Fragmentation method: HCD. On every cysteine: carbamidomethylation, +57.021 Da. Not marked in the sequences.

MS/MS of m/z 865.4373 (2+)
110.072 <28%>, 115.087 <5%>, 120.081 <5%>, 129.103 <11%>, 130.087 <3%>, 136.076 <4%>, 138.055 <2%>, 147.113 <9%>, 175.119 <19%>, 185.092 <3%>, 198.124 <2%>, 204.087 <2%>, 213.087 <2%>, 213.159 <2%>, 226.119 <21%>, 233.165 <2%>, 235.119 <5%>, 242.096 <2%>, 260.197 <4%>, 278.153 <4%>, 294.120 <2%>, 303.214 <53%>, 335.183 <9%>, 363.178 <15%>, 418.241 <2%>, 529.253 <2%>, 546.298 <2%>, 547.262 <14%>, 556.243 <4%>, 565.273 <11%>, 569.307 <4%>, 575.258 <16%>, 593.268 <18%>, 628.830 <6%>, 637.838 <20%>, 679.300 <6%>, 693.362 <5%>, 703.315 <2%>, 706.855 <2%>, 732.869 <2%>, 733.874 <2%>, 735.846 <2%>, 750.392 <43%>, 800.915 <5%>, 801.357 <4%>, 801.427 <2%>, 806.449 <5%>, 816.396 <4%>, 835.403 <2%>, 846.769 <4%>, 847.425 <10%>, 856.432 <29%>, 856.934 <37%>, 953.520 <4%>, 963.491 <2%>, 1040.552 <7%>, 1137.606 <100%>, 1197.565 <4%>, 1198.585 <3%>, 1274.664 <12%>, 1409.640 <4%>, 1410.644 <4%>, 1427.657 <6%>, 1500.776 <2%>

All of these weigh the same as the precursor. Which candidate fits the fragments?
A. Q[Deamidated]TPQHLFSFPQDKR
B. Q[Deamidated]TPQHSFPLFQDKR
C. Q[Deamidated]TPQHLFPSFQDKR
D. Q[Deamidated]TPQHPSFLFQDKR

Q[Deamidated]TPQHPSFLFQDKR, labeled D. Matching b and y ions: 12 for A, 14 for B, 13 for C and 16 for D.

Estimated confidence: confident, 99%
Fragment assignments: 110.072 immonium H | 120.081 immonium F | 175.119 y1 | 185.092 int PS | 198.124 int PQ-CO | 213.087 b2-H2O | 226.119 int PQ | 235.119 int HP | 303.214 y2 | 363.178 int PQH | 418.241 y3 | 546.298 y4 | 547.262 int PQHPS | 565.273 a5 | 569.307 y9++ | 575.258 b5-H2O | 593.268 b5 | 628.830 y10-H2O++ | 637.838 y10++ | 693.362 y5 | 750.392 y12++ | 800.915 y13++ | 806.449 y6 | 856.432 parent-H2O++ | 856.934 parent-H2O++ isotope | 953.520 y7 | 1040.552 y8 | 1137.606 y9 | 1274.664 y10 | 1409.640 b12-H2O | 1410.644 b12-NH3 | 1427.657 b12